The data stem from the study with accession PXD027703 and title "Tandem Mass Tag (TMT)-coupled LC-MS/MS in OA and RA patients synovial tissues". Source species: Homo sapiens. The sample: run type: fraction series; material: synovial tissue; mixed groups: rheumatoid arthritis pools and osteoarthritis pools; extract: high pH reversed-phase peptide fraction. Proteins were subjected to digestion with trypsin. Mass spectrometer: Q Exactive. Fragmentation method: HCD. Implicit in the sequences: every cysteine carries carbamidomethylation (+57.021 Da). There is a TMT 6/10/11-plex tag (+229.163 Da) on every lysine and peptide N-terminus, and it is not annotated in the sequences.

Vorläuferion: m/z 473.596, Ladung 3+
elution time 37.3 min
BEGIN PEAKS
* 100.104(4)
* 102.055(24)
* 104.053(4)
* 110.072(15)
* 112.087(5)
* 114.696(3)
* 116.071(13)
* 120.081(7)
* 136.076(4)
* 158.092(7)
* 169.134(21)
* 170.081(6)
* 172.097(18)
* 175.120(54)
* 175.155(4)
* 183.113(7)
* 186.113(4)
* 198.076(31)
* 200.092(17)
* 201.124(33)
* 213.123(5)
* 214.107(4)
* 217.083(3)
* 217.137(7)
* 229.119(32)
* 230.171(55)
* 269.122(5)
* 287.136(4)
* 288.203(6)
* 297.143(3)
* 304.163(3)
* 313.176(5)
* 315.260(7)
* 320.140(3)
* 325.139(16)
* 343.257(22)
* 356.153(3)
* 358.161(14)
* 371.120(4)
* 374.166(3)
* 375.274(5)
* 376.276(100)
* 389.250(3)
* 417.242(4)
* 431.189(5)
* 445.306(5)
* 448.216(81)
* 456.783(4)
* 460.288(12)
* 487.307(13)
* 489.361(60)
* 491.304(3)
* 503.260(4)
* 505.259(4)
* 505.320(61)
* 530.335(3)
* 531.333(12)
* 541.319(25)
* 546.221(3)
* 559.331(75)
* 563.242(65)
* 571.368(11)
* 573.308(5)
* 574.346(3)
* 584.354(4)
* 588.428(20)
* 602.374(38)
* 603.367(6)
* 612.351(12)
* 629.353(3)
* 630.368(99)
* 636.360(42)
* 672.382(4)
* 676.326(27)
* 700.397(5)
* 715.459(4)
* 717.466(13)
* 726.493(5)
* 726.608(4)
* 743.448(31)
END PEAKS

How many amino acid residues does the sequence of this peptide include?
11 residues in total.

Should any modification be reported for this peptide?
No modifications to list.

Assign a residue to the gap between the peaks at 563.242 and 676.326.
The distance between the peaks is 113.084, which fits the residue mass of leucine or isoleucine (L/I), 113.084.

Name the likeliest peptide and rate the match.
IESALLDGSER (secure)

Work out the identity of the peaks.
- 102.06: Imm-E
- 112.09: Imm-R-NH3
- 158.09: y1-NH3
- 175.12: y1
- 230.17: cleaved tag
- 287.14: y2-NH3
- 304.16: y2
- 315.26: a1
- 343.26: b1
- 374.17: y3-NH3
- 431.19: y4-NH3
- 448.22: y4
- 531.33: a3
- 541.32: b3-H2O
- 546.22: y5-NH3
- 559.33: b3
- 563.24: y5
- 602.37: a4
- 612.35: b4-H2O
- 630.37: b4
- 676.33: y6
- 715.46: a5
- 743.45: b5

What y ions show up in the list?
y1, y2, y4, y5 and y6.

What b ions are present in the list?
b1, b3, b4 and b5.

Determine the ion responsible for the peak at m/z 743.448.
The ion b5 gives the peak at m/z 743.448; it corresponds to the first 5 residues (IESAL), charge 1+.

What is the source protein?
Nidogen-2 (NID2, Q14112), residues 1210 to 1220.